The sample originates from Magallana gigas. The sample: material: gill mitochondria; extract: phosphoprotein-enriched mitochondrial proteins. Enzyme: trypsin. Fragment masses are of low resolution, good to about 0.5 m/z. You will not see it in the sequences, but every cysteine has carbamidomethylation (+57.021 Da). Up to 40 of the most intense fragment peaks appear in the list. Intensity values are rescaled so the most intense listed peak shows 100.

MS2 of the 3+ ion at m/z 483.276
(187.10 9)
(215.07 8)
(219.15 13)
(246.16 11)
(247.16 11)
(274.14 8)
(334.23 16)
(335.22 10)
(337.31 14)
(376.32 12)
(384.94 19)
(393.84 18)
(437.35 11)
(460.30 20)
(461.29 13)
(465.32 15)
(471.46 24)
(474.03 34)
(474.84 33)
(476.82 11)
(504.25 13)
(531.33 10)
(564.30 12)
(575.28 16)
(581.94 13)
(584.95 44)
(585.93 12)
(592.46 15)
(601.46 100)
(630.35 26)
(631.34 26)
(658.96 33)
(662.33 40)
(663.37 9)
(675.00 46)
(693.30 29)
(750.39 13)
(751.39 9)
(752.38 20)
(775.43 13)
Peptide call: VFKNPSLSDVTKL (prob. 0.99)
Modifications: none; Calculated monoisotopic mass: 1446.8082 Da; Bonds covered: 7 of 12; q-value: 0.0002; Residues the ladder does not order: K3-S6, V10-K12
Peak assignments:
a2	219.15
b6++	337.31
b7++	393.84
b8++	437.35
y4	460.30
y5	575.28
y11++	601.46
b12++	658.96
y6	662.33
y6 M+1	663.37
y12++	675.00
y7	775.43